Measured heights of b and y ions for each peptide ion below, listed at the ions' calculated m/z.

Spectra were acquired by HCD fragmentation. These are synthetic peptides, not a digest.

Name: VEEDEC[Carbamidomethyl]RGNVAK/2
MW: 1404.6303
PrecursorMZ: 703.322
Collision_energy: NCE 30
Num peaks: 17
147.11 93 y1
218.15 100 y2
229.12 82 b2
358.16 17 b3
467.23 41 y8²⁺
473.19 12 b4
545.22 61 b9²⁺
589.27 89 y10²⁺
594.75 35 b10²⁺
653.79 86 y11²⁺
804.41 18 y7
933.46 30 y8
1048.48 31 y9
1089.43 38 b9
1177.53 59 y10
1188.49 64 b10
1259.53 81 b11

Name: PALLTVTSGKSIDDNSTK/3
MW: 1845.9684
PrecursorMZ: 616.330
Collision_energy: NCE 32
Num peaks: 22
147.11 39 y1
169.10 100 b2
248.16 8 y2
282.18 57 b3
335.19 9 y3
395.27 16 b4
449.24 22 y4
564.26 17 y5
576.28 13 y11²⁺
626.80 35 y12²⁺
676.34 28 y13²⁺
679.29 20 y6
726.86 73 y14²⁺
783.40 55 y15²⁺
792.37 18 y7
839.95 46 y16²⁺
875.47 54 y17²⁺
879.41 48 y8
1007.50 9 y9
1064.52 17 y10
1151.55 17 y11
1252.60 22 y12

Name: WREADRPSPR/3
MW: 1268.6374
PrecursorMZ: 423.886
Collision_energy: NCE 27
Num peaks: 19
175.12 9 y1
228.63 15 y4²⁺
272.14 1 b4²⁺
272.17 8 y2
306.68 100 y5²⁺
329.65 2 b5²⁺
343.19 5 b2
359.20 6 y3
364.20 2 y6²⁺
399.71 26 y7²⁺
407.70 84 b6²⁺
456.26 80 y4
464.24 36 y8²⁺
472.23 9 b3
499.74 28 b8²⁺
542.29 1 y9²⁺
543.27 2 b4
548.27 4 b9²⁺
658.29 37 b5

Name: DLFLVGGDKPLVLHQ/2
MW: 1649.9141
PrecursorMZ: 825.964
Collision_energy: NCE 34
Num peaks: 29
147.08 8 y1
229.12 51 b2
284.14 36 y2
376.19 100 b3
397.22 11 y3
417.76 1 y7²⁺
489.27 22 b4
496.29 5 y4
532.30 5 y10²⁺
581.83 7 y11²⁺
588.34 3 b5
609.37 1 y5
638.37 4 y12²⁺
645.36 1 b6
706.42 18 y6
711.91 3 y13²⁺
752.93 1 b14²⁺
768.45 1 y14²⁺
834.52 9 y7
945.50 1 b9
949.55 2 y8
1006.57 5 y9
1063.59 29 y10
1155.64 1 b11
1162.66 15 y11
1254.71 2 b12
1275.74 4 y12
1367.79 2 b13
1422.81 1 y13

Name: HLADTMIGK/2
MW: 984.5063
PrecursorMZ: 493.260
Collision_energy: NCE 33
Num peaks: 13
147.11 100 y1
204.13 80 y2
251.15 69 b2
317.22 38 y3
322.19 6 b3
437.21 14 b4
538.26 30 b5
549.31 15 y5
664.33 6 y6
669.30 46 b6
735.37 42 y7
782.39 8 b7
848.45 20 y8

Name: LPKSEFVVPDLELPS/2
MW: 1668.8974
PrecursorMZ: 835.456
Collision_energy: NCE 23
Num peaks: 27
106.05 1 y1
203.10 100 y2
211.14 1 b2
316.19 11 y3
339.24 1 b3
426.27 1 b4
445.23 1 y4
499.29 1 b9²⁺
555.31 1 b5
556.80 1 b10²⁺
558.31 1 y5
613.34 2 b11²⁺
677.87 22 b12²⁺
702.38 2 b6
730.39 1 y13²⁺
734.41 23 b13²⁺
770.39 22 y7
778.91 1 y14²⁺
782.93 8 b14²⁺
801.45 9 b7
869.46 5 y8
900.52 35 b8
997.57 1 b9
1112.60 2 b10
1225.68 2 b11
1354.73 8 b12
1467.81 36 b13

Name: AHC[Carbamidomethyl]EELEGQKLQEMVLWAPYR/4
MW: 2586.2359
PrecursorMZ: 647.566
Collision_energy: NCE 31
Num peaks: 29
175.12 20 y1
209.10 16 b2
218.12 6 y3²⁺
253.64 2 y4²⁺
346.68 3 y5²⁺
369.13 7 b3
403.22 6 y6²⁺
435.18 3 b7²⁺
435.24 53 y3
498.18 4 b4
506.27 64 y4
518.24 5 b13³⁺
591.76 3 b10²⁺
627.22 13 b5
692.35 100 y5
703.37 4 y11²⁺
712.34 10 b12²⁺
740.30 15 b6
776.86 43 b13²⁺
805.44 41 y6
842.38 23 b14²⁺
869.35 22 b7
891.91 19 b15²⁺
904.50 9 y7
926.37 2 b8
948.45 10 b16²⁺
1054.43 16 b9
1182.52 3 b10
1295.60 2 b11

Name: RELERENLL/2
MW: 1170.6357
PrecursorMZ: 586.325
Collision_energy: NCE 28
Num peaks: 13
132.10 18 y1
245.19 18 y2
286.15 33 b2
342.69 24 b5²⁺
399.24 12 b3
407.21 67 b6²⁺
464.24 70 b7²⁺
520.78 100 b8²⁺
528.28 78 b4
644.37 53 y5
773.42 15 y6
886.50 60 y7
1015.54 62 y8

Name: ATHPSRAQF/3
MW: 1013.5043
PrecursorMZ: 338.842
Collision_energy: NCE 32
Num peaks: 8
166.09 19 y1
173.09 2 b2
310.15 9 b3
325.67 6 b6²⁺
421.72 4 y7²⁺
521.28 3 y4
608.32 10 y5
705.37 100 y6

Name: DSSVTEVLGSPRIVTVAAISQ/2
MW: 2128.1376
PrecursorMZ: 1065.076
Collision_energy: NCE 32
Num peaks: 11
147.08 37 y1
234.11 100 y2
347.19 17 y3
389.17 15 b4
490.21 13 b5
619.26 21 b6
718.33 21 b7
831.41 15 b8
1154.69 38 y11
1298.74 58 y13
1411.83 22 y14

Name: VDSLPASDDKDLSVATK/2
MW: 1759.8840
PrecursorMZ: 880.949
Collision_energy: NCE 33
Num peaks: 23
147.11 13 y1
215.10 47 b2
248.16 18 y2
302.13 84 b3
319.20 18 y3
415.22 5 b4
418.27 6 y4
505.30 10 y5
589.80 11 y11²⁺
618.38 15 y6
625.32 12 y12²⁺
673.84 100 y13²⁺
730.39 5 y14²⁺
733.41 11 y7
773.90 7 y15²⁺
861.50 12 y8
976.53 11 y9
1028.49 16 b10
1091.56 8 y10
1143.52 3 b11
1178.59 20 y11
1249.63 15 y12
1346.68 91 y13